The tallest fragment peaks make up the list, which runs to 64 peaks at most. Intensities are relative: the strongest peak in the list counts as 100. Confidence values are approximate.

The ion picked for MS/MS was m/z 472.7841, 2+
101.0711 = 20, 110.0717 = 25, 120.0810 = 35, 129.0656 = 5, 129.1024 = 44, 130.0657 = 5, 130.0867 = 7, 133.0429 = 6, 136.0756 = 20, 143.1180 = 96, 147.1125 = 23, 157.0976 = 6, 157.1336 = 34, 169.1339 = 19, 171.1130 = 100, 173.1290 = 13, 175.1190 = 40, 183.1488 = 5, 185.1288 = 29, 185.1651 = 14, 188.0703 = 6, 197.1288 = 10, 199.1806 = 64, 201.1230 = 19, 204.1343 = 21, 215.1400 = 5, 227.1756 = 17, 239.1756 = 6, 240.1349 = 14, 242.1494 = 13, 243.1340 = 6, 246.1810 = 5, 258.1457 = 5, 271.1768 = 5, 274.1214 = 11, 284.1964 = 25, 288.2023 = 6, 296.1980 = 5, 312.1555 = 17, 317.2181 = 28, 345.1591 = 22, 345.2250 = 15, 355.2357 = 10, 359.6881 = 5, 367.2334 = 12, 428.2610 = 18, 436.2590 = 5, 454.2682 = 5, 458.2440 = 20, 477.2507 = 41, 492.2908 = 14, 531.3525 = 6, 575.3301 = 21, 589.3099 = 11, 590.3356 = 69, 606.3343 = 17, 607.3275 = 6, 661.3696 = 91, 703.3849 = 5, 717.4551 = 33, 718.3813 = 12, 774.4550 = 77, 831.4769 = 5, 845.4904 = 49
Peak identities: 147.1125 y(1), 204.1343 y(2), 317.2181 y(3), 477.2507 y(4), 590.3356 y(5), 661.3696 y(6), 774.4550 y(7), 845.4904 y(8), 171.1130 b(2), 284.1964 b(3), 355.2357 b(4), 129.1024 y(1)-18, 130.0867 y(1)-17, 143.1180 a(2), 157.1336 internal AL-28, 185.1288 internal AL, 274.1214 internal LC[+57.0215], 345.1591 internal ALC[+57.0215], 458.2440 internal LALC[+57.0215], 133.0429 Imm-C(cam)
Proposed peptides:
1) VALALC[+57.0215]LGK (high)
Elemental formula: C42H77N11O11S; Calculated monoisotopic mass: 943.5525 Da; Mass error: +1.2 ppm; Bond coverage: 8 of 8; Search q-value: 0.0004; Organism: Homo sapiens; Stretches of unproven order: none

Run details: The sample was taken from Homo sapiens. Experimental condition: strain: U2OS; material: cells. Digestion was done with trypsin. Acquired on Q Exactive.